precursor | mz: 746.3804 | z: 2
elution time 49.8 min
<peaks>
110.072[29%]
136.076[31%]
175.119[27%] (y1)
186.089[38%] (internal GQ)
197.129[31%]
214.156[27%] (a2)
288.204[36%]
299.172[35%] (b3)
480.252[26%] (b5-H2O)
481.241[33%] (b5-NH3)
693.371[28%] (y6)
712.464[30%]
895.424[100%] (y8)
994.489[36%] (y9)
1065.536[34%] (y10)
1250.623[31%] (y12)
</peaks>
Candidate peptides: {"QLGQAVSDFGQVSR": "99%"}
PTMs: none
Elemental formula: C63H102N20O22
Calculated monoisotopic mass: 1490.7478 Da
Precursor error: -1.0 ppm
Explained intensity: 73%
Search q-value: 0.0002
Order not fixed by the main ion series: Q1-L2, S7-D8, F9-S13

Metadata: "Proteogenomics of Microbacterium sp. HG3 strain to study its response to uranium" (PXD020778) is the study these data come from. Taxon: Microbacterium sp. Recorded for this sample: strain: HG3. Peptides were generated by digestion with trypsin. MS/MS acquired on Q Exactive HF.